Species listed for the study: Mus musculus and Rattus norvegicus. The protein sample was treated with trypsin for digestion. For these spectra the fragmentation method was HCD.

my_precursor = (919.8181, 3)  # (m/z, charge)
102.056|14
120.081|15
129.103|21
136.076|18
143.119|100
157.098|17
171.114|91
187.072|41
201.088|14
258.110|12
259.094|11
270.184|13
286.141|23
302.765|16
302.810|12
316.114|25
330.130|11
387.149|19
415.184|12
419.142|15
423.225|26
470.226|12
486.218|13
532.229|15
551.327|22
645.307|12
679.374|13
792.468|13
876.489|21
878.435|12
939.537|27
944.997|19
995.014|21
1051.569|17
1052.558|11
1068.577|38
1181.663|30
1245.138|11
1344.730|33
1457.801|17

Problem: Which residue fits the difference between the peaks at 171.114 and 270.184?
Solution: The two peaks differ by 99.070; this matches valine (V), residue mass 99.068.

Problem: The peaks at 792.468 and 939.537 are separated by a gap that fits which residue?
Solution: Between the peaks lies a gap of 147.069, matching phenylalanine (F), for which the residue mass is 147.068.

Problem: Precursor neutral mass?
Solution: 2756.432 Da, where the mass equals 3 times (m/z − 1.00728).

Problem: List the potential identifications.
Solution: AVVGEEALTSDDLLYLEFLQKFEK
Confidence: very high, 99%
Could also be: none close

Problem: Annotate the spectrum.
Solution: 102.056 is imm(E), 120.081 is imm(F), 129.103 is y(1)-H2O, 136.076 is imm(Y), 143.119 is a(2), 157.098 is VG internal, 171.114 is b(2), 187.072 is GE internal, 201.088 is EA internal, 259.094 is EE internal, 270.184 is b(3), 286.141 is VGE internal, 316.114 is GEE internal, 330.130 is EEA internal, 415.184 is VGEE internal, 419.142 is TSDD internal, 423.225 is y(3), 551.327 is y(4), 679.374 is y(5), 792.468 is y(6), 939.537 is y(7), 995.014 is y(16)(2+), 1051.569 is y(17)(2+), 1068.577 is y(8), 1181.663 is y(9), 1344.730 is y(10), 1457.801 is y(11)

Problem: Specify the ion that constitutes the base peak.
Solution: m/z 143.119, ion a(2), the first 2 residues (AV), charge 1+, minus CO.